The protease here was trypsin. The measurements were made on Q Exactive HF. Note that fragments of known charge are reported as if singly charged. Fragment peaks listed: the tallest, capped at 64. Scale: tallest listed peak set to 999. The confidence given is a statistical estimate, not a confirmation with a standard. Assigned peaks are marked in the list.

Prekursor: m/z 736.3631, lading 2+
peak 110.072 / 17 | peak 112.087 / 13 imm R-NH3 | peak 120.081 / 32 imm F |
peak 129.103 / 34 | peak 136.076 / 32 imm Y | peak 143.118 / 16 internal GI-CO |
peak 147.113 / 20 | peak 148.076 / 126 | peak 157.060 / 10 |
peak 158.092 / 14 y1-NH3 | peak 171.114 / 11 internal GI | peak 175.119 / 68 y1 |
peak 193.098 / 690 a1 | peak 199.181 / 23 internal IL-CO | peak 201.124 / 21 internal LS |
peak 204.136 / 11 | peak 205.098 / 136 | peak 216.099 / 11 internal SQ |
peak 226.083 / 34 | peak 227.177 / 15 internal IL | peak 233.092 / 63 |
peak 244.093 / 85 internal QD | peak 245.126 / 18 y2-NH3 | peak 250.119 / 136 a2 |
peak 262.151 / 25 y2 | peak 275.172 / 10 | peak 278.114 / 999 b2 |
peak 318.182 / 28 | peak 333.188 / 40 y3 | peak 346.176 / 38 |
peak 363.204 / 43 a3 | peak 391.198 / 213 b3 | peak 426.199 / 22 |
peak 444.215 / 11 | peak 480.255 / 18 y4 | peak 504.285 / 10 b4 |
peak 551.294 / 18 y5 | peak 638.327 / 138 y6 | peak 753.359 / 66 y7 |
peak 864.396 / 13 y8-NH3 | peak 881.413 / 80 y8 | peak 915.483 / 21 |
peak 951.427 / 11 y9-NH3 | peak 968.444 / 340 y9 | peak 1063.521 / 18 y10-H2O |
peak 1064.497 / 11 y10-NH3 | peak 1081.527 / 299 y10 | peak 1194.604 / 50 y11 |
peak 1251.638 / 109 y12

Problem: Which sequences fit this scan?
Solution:
1. [Carbamidomethyl]-YGILSQDSAFASR	very likely, 85%

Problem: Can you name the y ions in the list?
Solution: y1, y2, y3, y4, y5, y6, y7, y8, y9, y10, y11 and y12.